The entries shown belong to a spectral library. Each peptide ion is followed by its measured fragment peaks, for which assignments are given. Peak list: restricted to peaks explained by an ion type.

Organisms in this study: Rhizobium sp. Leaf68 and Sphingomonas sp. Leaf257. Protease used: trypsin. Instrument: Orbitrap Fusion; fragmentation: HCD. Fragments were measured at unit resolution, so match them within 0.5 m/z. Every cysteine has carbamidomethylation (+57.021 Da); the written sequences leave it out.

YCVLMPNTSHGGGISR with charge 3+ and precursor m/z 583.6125
136.1 | 42 <immonium Y>
175.1 | 5 <y1>
296.1 | 5 <a2>
324.1 | 39 <b2>
342.3 | 8 <y7++>
423.1 | 13 <b3>
436.2 | 5 <y9++>
493.4 | 15 <y10++>
536.4 | 4 <b4>
541.7 | 100 <y11++>
546.3 | 19 <y6>
547.2 | 5 <y6 isotope>
598.5 | 14 <y12-H2O++>
607.5 | 48 <y12++>
664.0 | 13 <y13++>
683.4 | 12 <y7>
684.4 | 5 <y7 isotope>
713.6 | 15 <y14++>
770.4 | 11 <y8>
771.4 | 5 <y8 isotope>
871.5 | 8 <y9>
872.6 | 4 <y9 isotope>
985.6 | 5 <y10>
1082.5 | 22 <y11>
1083.6 | 9 <y11 isotope>
Reliability: very strong, 99%

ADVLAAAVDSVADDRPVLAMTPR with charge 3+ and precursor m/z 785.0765
157.1 | 7 <y1-H2O>
159.1 | 7 <a2>
187.0 | 9 <b2>
255.1 | 7 <y2-NH3>
258.1 | 12 <a3>
272.1 | 11 <y2>
286.1 | 42 <b3>
355.1 | 7 <y3-H2O>
371.2 | 10 <a4>
399.3 | 15 <b4>
470.3 | 13 <b5>
521.0 | 31 <y9++>
541.2 | 12 <b6>
578.5 | 37 <y10++>
612.2 | 10 <b7>
671.7 | 17 <y12++>
735.8 | 8 <b15++>
764.7 | 39 <y14++>
822.2 | 48 <y15++>
871.8 | 54 <y16++>
885.6 | 7 <a10>
907.2 | 73 <y17++>
913.5 | 7 <b10>
942.8 | 100 <y18++>
969.1 | 8 <y19-H2O++>
978.3 | 95 <y19++>
1034.9 | 15 <y20++>
Reliability: very strong, 99%

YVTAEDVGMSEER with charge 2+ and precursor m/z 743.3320
175.1 | 10 <y1>
235.2 | 100 <a2>
263.2 | 39 <b2>
304.1 | 12 <y2>
346.2 | 14 <b3-H2O>
364.2 | 18 <b3>
365.1 | 5 <b3 isotope>
417.2 | 20 <b4-H2O>
433.2 | 5 <y3>
520.2 | 17 <y4>
521.2 | 5 <y4 isotope>
547.3 | 11 <b5-NH3>
651.3 | 10 <y5>
652.5 | 5 <y5 isotope>
679.2 | 4 <b6>
708.3 | 65 <y6>
709.3 | 25 <y6 isotope>
807.5 | 22 <y7>
808.4 | 13 <y7 isotope>
922.4 | 26 <y8>
923.4 | 14 <y8 isotope>
1051.5 | 17 <y9>
1052.5 | 12 <y9 isotope>
1122.4 | 5 <y10>
1223.6 | 5 <y11>
1224.5 | 4 <y11 isotope>
Reliability: very strong, 99%

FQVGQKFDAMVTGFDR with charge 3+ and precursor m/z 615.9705
120.1 | 80 <immonium F>
175.1 | 19 <y1>
276.1 | 59 <b2>
290.2 | 4 <y2>
298.2 | 4 <y5++>
375.2 | 9 <b3>
437.2 | 7 <y3>
494.3 | 58 <y4>
495.2 | 7 <y4 isotope>
560.4 | 9 <b5>
595.3 | 100 <y5>
596.3 | 12 <y5 isotope>
643.9 | 14 <y11++>
694.3 | 52 <y6>
695.2 | 6 <y6 isotope>
736.5 | 18 <y13++>
785.8 | 21 <y14++>
825.4 | 19 <y7>
826.3 | 4 <y7 isotope>
878.4 | 8 <y8-H2O>
896.5 | 11 <y8>
897.5 | 5 <y8 isotope>
1011.5 | 18 <y9>
1021.5 | 12 <b9>
1158.5 | 5 <y10>
Reliability: very strong, 99%

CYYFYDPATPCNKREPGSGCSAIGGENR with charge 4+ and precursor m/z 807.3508
120.1 | 6 <immonium F>
133.1 | 6 <a1>
136.1 | 16 <immonium Y>
289.2 | 8 <y2>
296.1 | 61 <a2>
324.1 | 30 <b2>
487.2 | 23 <b3>
488.2 | 5 <b3 isotope>
532.3 | 19 <y5>
533.3 | 6 <y5 isotope>
631.4 | 4 <y13++>
634.3 | 3 <b4>
645.4 | 9 <y6>
716.3 | 11 <y7>
772.6 | 100 <y22+++>
803.3 | 7 <y8>
811.0 | 17 <y23+++>
865.2 | 20 <y24+++>
914.3 | 23 <y25+++>
963.5 | 4 <y9>
968.7 | 48 <y26+++>
1023.7 | 50 <y19++>
1074.2 | 6 <y20++>
Reliability: very strong, 99%

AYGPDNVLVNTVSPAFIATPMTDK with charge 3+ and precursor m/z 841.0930
120.1 | 35 <immonium F>
136.1 | 17 <immonium Y>
207.1 | 29 <a2>
235.1 | 21 <b2>
262.2 | 15 <y2>
363.2 | 25 <y3>
573.0 | 32 <b11++>
591.3 | 100 <y5>
592.3 | 28 <y5 isotope>
596.4 | 71 <y11++>
639.9 | 19 <y12++>
665.8 | 13 <b13++>
692.3 | 59 <y6>
693.3 | 23 <y6 isotope>
717.3 | 16 <b7>
763.3 | 100 <y7>
764.5 | 28 <y7 isotope>
813.4 | 20 <b8-NH3>
830.4 | 26 <b8>
876.5 | 77 <y8>
877.5 | 17 <y8 isotope>
912.5 | 14 <b9-NH3>
929.5 | 27 <b9>
930.5 | 18 <b9 isotope>
1023.6 | 32 <y9>
1024.6 | 21 <y9 isotope>
1094.6 | 13 <y10>
Reliability: very strong, 99%